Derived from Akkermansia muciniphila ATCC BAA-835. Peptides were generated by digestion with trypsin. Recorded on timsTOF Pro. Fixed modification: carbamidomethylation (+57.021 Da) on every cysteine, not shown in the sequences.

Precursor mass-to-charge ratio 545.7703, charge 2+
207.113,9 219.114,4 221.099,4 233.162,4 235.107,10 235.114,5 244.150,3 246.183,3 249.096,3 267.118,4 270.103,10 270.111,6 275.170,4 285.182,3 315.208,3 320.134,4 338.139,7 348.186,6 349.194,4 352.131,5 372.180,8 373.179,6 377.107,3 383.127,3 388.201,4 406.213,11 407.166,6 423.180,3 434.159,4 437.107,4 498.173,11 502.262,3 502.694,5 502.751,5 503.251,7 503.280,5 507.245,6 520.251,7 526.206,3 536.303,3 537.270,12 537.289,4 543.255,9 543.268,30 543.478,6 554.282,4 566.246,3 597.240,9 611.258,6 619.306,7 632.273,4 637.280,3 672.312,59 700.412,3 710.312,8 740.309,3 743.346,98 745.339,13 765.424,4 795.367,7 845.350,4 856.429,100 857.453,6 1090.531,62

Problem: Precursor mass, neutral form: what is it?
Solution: Computed: 1089.526 Da. Method: (m/z − 1.00728) × 2.

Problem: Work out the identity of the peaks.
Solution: 207.113 a2, 235.107 b2, 246.183 y2, 348.186 b3, 372.180 y6^2, 388.201 y3-H2O, 406.213 y3, 423.180 b7^2, 498.173 internal AEHC, 502.262 y8^2, 526.206 internal EHCV, 543.268 y4, 672.312 y5, 743.346 y6, 845.350 b7, 856.429 y7, 1090.531 prec

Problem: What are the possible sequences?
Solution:
1. SFLAEHCVK (confidence 99%)